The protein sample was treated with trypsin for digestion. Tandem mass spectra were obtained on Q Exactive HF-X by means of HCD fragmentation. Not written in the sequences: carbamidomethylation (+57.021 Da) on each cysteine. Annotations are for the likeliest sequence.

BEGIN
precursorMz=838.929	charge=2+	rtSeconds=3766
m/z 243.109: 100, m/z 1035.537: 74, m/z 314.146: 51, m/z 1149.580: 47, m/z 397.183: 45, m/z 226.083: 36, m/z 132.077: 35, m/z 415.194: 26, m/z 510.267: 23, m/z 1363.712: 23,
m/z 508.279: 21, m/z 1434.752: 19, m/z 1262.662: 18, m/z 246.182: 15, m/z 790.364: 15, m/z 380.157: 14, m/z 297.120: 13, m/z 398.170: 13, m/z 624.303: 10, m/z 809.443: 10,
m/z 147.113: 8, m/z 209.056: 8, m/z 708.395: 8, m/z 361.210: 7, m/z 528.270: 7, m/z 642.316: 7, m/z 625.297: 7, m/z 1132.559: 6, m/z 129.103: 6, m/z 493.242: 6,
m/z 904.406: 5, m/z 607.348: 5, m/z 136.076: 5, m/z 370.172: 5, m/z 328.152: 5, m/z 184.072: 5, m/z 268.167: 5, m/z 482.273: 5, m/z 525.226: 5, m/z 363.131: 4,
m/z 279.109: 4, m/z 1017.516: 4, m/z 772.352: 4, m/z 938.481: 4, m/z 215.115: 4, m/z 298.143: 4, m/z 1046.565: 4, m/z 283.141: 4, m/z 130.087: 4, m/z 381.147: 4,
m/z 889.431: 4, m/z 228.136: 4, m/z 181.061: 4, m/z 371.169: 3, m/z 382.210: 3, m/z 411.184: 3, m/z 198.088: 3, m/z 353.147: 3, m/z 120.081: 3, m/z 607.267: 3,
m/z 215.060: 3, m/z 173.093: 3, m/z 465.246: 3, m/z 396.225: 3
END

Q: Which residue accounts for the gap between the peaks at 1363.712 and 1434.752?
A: The interval measures 71.040 and matches alanine (A), residue mass 71.037.

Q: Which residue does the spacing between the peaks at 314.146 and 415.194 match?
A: The interval measures 101.048 and matches threonine (T), residue mass 101.048.

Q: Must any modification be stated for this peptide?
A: No modifications to list.

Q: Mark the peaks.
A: 147.113 = y1+ +K, 246.182 = y2+ +V, 361.210 = y3+ +D, 508.279 = y4+ +F, 607.348 = y5+ +V, 708.395 = y6+ +T, 809.443 = y7+ +T, 938.481 = y8+ +E, 1035.537 = y9+ +P, 1149.580 = y10+ +N, 1262.662 = y11+ +I, 1363.712 = y12+ +T, 1434.752 = y13+ +A, 243.109 = b2+ +NQ, 314.146 = b3+ +A, 415.194 = b4+ +T, 642.316 = b6+ +IN, 129.103 = y1-H2O+, 130.087 = y1-NH3+, 1132.559 = y10-NH3+, 226.083 = b2-NH3+, 297.120 = b3-NH3+, 397.183 = b4-H2O+, 398.170 = b4-NH3+, 510.267 = b5-H2O+, 625.297 = b6-NH3+, 215.115 = a2+, 173.093 = internal AT, 228.136 = internal IN, 328.152 = internal PET, 528.270 = internal PETTV, 120.081 = F immonium

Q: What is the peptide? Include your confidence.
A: NQATINPETTVFDVK
Estimated probability: 0.99
Other candidates: none in contention

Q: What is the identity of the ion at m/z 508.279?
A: m/z 508.279 is labelled y4+, which refers to the last 4 residues (FDVK), charge 1+.

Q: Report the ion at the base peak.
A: You are looking at b2+ at m/z 243.109, which corresponds to the first 2 residues (NQ), charge 1+.

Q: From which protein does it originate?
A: Molecular chaperones GRP78/BiP/KAR2, HSP70 superfamily (HSP, D7FQC8), residues 84 to 98.